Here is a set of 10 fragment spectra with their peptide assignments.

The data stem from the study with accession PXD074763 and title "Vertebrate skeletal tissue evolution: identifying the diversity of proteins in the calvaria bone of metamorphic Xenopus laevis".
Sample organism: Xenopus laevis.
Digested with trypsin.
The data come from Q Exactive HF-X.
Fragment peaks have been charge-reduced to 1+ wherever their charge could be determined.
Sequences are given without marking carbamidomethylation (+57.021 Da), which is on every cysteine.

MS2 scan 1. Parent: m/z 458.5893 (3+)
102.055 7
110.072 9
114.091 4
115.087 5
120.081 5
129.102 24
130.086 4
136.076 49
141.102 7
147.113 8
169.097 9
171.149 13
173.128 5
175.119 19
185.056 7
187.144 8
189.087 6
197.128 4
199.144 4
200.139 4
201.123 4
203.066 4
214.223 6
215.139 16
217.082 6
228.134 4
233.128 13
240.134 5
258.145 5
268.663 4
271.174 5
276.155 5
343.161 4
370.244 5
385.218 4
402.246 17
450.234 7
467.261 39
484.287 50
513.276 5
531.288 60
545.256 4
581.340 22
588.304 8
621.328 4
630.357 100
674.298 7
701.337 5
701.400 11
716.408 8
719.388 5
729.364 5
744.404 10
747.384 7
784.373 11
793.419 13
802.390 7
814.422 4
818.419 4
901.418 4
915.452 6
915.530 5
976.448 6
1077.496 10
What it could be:
  KQINPYVENIR | firm
Formula: C61H100N18O18
Order not fixed by the main ion series: K1-I3, N9-I10
What each peak is:
Imm-E 102.055
b2-H2O++ 120.081
Imm-Y 136.076
y1+ 175.119
internal IN-CO 200.139
internal IN 228.134
b2-NH3+ 240.134
y2-NH3+ 271.174
internal VEN 343.161
b3+ 370.244
y3-NH3+ 385.218
y3+ 402.246
b4-NH3+ 467.261
b4+ 484.287
y4-H2O+ 513.276
y4+ 531.288
b5+ 581.340
y5+ 630.357
a6+ 716.408
b6+ 744.404
y6+ 793.419

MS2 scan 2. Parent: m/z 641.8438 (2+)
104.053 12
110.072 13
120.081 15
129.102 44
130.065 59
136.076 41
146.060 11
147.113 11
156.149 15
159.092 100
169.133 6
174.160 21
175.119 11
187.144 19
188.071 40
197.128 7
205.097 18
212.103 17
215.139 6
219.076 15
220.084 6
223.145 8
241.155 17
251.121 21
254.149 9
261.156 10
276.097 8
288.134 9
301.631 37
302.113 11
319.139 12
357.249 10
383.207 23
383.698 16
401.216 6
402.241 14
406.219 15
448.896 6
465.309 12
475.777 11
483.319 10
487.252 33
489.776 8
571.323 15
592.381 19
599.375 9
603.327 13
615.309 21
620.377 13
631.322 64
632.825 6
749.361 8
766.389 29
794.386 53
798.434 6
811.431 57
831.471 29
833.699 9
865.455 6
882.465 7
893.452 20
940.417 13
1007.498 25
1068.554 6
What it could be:
  ITWAPVGAPENK | firm
Formula: C59H91N15O17
Species: Xenopus laevis
Order not fixed by the main ion series: I1-T2, P5-V6, G7-A8, P9-E10
What each peak is:
y1-H2O+ 129.102
y1+ 147.113
Imm-W 159.092
a2+ 187.144
b2-H2O+ 197.128
b2+ 215.139
internal PVG 254.149
y2+ 261.156
b3-H2O+ 383.207
b3+ 401.216
y8++ 406.219
y4+ 487.252
y6+ 615.309
y8+ 811.431
y9+ 882.465
y10+ 1068.554

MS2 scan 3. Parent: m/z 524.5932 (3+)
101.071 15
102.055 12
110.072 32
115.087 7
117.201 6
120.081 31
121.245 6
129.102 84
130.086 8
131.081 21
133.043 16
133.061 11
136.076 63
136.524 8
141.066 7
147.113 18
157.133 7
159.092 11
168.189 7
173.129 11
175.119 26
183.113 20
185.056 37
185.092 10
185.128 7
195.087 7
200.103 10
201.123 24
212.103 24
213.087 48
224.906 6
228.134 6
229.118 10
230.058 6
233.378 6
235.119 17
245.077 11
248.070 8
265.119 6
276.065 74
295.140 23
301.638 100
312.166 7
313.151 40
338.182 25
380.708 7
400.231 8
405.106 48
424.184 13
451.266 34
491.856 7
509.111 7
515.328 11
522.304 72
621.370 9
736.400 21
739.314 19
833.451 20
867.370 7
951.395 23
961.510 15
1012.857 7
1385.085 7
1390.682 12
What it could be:
  GTWEHGAPDVALYR | firm
Formula: C71H102N20O21
Species: Xenopus laevis
Order not fixed by the main ion series: G1-H5, G6-A7
What each peak is:
Imm-E 102.055
Imm-H 110.072
a2+ 131.081
Imm-Y 136.076
b2-H2O+ 141.066
Imm-W 159.092
y1+ 175.119
y2+ 338.182
y3+ 451.266
y4+ 522.304
y5+ 621.370
y6+ 736.400
b7+ 739.314
y7+ 833.451
b9+ 951.395
y9+ 961.510

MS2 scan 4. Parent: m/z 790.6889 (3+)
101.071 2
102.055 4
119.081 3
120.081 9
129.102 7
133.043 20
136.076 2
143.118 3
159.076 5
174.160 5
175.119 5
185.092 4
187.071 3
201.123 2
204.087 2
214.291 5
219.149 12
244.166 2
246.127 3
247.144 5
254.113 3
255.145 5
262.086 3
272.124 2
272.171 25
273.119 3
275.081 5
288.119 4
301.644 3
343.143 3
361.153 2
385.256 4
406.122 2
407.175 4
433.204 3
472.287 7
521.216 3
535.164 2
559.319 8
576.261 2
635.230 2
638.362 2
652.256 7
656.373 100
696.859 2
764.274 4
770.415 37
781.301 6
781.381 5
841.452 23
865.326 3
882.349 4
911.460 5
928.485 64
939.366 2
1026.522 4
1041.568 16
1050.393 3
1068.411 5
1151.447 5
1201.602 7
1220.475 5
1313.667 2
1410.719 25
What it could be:
  VFCNMETGETCISANPSSIPR | firm
Formula: C97H156N28O35S3
Order not fixed by the main ion series: V1-F2
What each peak is:
Imm-E 102.055
Imm-F 120.081
Imm-C(cam) 133.043
internal TG 159.076
y1+ 175.119
internal PS 185.092
internal GE 187.071
internal IS 201.123
a2+ 219.149
b2+ 247.144
internal PSS-H2O 254.113
y2-NH3+ 255.145
internal TC 262.086
internal PSS 272.124
y2+ 272.171
internal SAN 273.119
internal CN 275.081
internal ETG 288.119
internal CIS-H2O 343.143
internal CIS 361.153
y3+ 385.256
internal CNM 406.122
b3+ 407.175
y4+ 472.287
b4+ 521.216
internal CNME 535.164
y5+ 559.319
b5-NH3+ 635.230
y6-H2O+ 638.362
b5+ 652.256
y6+ 656.373
b6-NH3+ 764.274
y7+ 770.415
b6+ 781.301
y8+ 841.452
b7-NH3+ 865.326
b7+ 882.349
y9-NH3+ 911.460
y9+ 928.485
b8+ 939.366
y10+ 1041.568
b9-H2O+ 1050.393
b9+ 1068.411
b10-H2O+ 1151.447
y11+ 1201.602

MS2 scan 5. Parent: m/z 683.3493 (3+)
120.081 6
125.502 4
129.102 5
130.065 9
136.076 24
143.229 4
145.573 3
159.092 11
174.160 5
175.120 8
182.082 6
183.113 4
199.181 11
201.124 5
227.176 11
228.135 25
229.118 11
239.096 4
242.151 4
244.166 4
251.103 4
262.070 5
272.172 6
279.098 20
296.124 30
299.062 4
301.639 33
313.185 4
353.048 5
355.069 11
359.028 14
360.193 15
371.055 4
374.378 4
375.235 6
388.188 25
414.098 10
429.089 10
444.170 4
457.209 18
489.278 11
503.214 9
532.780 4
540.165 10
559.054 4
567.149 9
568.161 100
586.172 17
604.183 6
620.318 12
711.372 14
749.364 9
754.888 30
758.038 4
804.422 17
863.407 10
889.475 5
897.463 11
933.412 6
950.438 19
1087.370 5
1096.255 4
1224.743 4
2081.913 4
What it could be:
  LLLQAETTDLSNEMNSIR | good
Formula: C85H146N24O32S
Species: Xenopus laevis
Order not fixed by the main ion series: L3-L10, S16-I17
What each peak is:
y1+ 175.120
a2+ 199.181
b2+ 227.176
y3+ 375.235
y4+ 489.278
y5+ 620.318
y6+ 749.364
y7+ 863.407
y8-NH3+ 933.412
y8+ 950.438

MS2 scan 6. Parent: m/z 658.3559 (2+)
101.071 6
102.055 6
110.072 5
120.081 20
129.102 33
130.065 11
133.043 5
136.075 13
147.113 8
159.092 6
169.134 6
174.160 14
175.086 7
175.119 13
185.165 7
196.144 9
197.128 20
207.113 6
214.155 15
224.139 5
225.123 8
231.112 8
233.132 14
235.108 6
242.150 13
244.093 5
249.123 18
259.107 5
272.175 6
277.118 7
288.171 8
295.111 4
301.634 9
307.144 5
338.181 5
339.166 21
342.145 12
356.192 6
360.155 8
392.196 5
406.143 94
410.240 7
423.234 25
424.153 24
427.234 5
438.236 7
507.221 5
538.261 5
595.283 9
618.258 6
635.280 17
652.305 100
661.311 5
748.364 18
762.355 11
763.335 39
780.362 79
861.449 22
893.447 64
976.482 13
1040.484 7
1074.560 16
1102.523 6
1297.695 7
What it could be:
  QLNVLIQDNMK | firm
Formula: C56H98N16O18S
Order not fixed by the main ion series: Q1-L2, N9-M10
What each peak is:
a1+ 101.071
y1-H2O+ 129.102
y1+ 147.113
a2+ 214.155
b2-H2O+ 224.139
b2-NH3+ 225.123
b2+ 242.150
b3-H2O+ 338.181
b3-NH3+ 339.166
b3+ 356.192
y3+ 392.196
b4-NH3+ 438.236
y4+ 507.221
y5-NH3+ 618.258
y5+ 635.280
y6+ 748.364
y7+ 861.449
y9+ 1074.560

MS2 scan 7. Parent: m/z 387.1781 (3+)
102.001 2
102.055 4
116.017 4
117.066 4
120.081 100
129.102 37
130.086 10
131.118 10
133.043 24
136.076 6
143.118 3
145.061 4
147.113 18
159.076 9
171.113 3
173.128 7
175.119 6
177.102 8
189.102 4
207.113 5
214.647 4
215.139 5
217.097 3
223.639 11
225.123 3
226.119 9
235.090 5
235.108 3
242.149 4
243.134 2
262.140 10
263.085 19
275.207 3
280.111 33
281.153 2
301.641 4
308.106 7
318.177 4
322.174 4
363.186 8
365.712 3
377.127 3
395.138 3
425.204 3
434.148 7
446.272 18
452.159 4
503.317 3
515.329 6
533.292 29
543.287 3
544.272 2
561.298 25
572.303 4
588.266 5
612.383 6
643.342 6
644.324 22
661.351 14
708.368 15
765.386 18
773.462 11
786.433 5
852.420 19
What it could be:
  CFSGFDGNKK | firm
Formula: C50H74N14O16S
Order not fixed by the main ion series: C1-F2, G7-N8
What each peak is:
internal SG-CO 117.066
Imm-F 120.081
y1-H2O+ 129.102
y1-NH3+ 130.086
a1+ 133.043
internal SG 145.061
y1+ 147.113
internal FS-CO 207.113
internal FS-H2O 217.097
y4++ 223.639
internal FS 235.108
y2+ 275.207
a2+ 280.111
y5++ 281.153
b2+ 308.106
b3-H2O+ 377.127
b3+ 395.138
b4-H2O+ 434.148
y4+ 446.272
b4+ 452.159
y5-H2O+ 543.287
y5-NH3+ 544.272
y5+ 561.298
y6+ 708.368
y7+ 765.386
y8+ 852.420

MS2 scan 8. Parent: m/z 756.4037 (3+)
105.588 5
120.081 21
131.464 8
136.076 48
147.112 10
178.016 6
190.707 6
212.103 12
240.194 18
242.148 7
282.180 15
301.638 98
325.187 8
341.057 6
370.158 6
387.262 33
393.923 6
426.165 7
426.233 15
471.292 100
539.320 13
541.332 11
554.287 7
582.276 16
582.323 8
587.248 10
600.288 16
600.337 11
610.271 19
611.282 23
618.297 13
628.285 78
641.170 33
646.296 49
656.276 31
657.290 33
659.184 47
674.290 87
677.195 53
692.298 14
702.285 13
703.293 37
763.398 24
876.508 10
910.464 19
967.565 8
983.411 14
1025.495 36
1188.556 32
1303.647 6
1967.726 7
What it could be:
  VSLLQPASAVIYDFYEPNIK | good
Formula: C107H163N23O31
Order not fixed by the main ion series: V1-Q5, P6-I11, P17-I19
What each peak is:
Imm-F 120.081
Imm-Y 136.076
y1+ 147.112
b3-H2O+ 282.180
internal PNI 325.187
internal YDF 426.165
internal PASAV 426.233
y4+ 471.292
internal PASAVI 539.320
b5+ 541.332
y5-H2O+ 582.323
y5+ 600.337
y6+ 763.398
y7+ 910.464
y8+ 1025.495
y9+ 1188.556

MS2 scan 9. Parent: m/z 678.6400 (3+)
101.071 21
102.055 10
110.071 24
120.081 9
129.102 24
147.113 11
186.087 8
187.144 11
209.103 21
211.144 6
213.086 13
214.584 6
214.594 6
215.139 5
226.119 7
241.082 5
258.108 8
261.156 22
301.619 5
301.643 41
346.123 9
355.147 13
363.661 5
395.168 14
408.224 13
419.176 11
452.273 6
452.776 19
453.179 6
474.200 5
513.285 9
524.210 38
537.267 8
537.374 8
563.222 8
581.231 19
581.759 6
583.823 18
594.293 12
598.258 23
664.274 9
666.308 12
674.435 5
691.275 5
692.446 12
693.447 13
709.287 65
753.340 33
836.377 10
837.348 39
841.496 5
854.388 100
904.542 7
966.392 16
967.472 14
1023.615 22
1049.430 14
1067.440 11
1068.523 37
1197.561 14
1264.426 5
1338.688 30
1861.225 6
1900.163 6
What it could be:
  HAGEEGQQETLTSEEFNK | firm
Formula: C84H128N24O35
Species: Xenopus laevis
Order not fixed by the main ion series: H1-A2, G3-E4
What each peak is:
Imm-Q 101.071
Imm-E 102.055
Imm-H 110.071
Imm-F 120.081
y1-H2O+ 129.102
y1+ 147.113
internal GQ 186.087
internal TL-CO 187.144
b2+ 209.103
internal TL 215.139
internal QE 258.108
y2+ 261.156
internal SEE 346.123
b7++ 355.147
b4+ 395.168
y3+ 408.224
b8++ 419.176
b5+ 524.210
y4+ 537.267
b6-H2O+ 563.222
b6+ 581.231
b11-H2O++ 581.759
y5+ 666.308
b7-H2O+ 691.275
b7+ 709.287
y6+ 753.340
y7-H2O+ 836.377
b8+ 837.348
y7+ 854.388
b9+ 966.392
y8+ 967.472
b10-H2O+ 1049.430
b10+ 1067.440
y9+ 1068.523
y10+ 1197.561

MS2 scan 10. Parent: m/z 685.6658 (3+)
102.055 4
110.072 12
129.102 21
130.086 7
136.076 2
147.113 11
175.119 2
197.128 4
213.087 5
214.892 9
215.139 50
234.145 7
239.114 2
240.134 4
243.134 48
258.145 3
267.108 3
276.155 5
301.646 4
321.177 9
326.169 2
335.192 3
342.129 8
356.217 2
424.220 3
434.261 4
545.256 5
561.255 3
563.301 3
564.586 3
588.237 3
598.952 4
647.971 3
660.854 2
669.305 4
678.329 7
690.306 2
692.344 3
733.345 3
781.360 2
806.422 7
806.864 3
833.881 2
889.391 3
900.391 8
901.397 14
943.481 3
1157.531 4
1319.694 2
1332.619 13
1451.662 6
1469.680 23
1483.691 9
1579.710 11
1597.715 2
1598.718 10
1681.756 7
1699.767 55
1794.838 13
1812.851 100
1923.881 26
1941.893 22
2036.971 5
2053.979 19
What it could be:
  LELTEHTCQHKDELSSK | firm
Formula: C85H139N25O32S
Order not fixed by the main ion series: T7-Q9
What each peak is:
Imm-E 102.055
Imm-H 110.072
y1-H2O+ 129.102
y1-NH3+ 130.086
y1+ 147.113
a2+ 215.139
y2+ 234.145
internal HT 239.114
b2+ 243.134
internal EH 267.108
y3+ 321.177
b3+ 356.217
y4+ 434.261
y5+ 563.301
y16+++ 647.971
y6+ 678.329
y7+ 806.422
y8+ 943.481
y11+ 1332.619
y12-H2O+ 1451.662
y12+ 1469.680
y13+ 1598.718
y14-H2O+ 1681.756
y14+ 1699.767
y15-H2O+ 1794.838
y15+ 1812.851
y16-H2O+ 1923.881
y16+ 1941.893